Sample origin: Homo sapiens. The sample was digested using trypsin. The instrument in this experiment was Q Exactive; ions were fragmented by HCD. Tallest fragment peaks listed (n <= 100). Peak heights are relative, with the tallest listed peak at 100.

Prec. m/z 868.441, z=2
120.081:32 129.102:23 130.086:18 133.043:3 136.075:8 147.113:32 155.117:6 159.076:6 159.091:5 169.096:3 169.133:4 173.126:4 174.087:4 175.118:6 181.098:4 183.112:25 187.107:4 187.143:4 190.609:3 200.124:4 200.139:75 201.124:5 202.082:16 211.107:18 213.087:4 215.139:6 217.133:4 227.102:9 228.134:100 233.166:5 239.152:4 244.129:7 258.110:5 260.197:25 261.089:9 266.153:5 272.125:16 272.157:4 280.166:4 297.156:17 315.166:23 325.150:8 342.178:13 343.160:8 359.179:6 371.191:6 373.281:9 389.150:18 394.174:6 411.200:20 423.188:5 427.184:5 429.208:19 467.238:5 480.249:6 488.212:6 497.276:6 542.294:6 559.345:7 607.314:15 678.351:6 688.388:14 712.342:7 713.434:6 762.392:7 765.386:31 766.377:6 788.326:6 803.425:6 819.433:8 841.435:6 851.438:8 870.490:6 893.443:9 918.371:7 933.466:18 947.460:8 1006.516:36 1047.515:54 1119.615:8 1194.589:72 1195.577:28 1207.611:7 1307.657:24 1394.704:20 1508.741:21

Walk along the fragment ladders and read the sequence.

Precursor record: m/z 868.441 | charge 2+ | neutral mass 1734.867 Da.

y series (read from the C-terminus; start 19.018, water plus a proton):
y1 147.113: +128.095 = K
y2 260.197: +113.084 = L/I
y3 373.281: +113.084 = L/I
y4 559.345: +186.064 = E(+57.02)
y5 688.388: +129.043 = E
y6 819.433: +131.045 = M
y7 933.466: +114.033 = N
y8 1047.515: +114.049 = N
y9 1194.589: +147.074 = F
y10 1307.657: +113.068 = L/I
y11 1394.704: +87.047 = S
y12 1508.741: +114.037 = N
Last y ion to MH+: 227.13 = possibly A + R, or L/I + N, or Q + V (order not shown)

Reading the b ions from the N-terminus, with a proton (1.007) as the start:
b2 228.134: +227.127 = possibly A + R, or L/I + N, or Q + V (order not shown)
b3 342.178: +114.044 = N
b4 429.208: +87.030 = S
b5 542.294: +113.086 = L/I

Result: [gap 227.127]NSLFNNMEE(+57.02)LLK, incomplete where a mass is shown. L stands for leucine or isoleucine, which have the same mass.

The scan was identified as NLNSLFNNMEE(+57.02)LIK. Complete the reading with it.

NL accounts for the 227.127 gap (calc. 227.127).
The peptide's calculated mass is 1734.861 Da.

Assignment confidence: 85%
Ion assignments:
228.134  b2+
200.139  a2+
1194.589  y9+
1047.515  y8+
147.113  y1+
120.081  Imm-F
260.197  y2+
183.112  internal-SL-H2O
1307.657  y10+
315.166  internal-LNS
129.102  y1-H2O+
1508.741  y12+
411.200  b4-H2O+
1394.704  y11+
429.208  b4+
130.086  y1-NH3+
211.107  b2-NH3+
933.466  y7+
297.156  internal-LNS-H2O
202.082  internal-NS
688.388  y5+
342.178  b3+
373.281  y3+
261.089  internal-ME
819.433  y6+
325.150  b3-NH3+
559.345  y4+
542.294  b5+
467.238  y7++
201.124  internal-SL
174.087  internal-NS-CO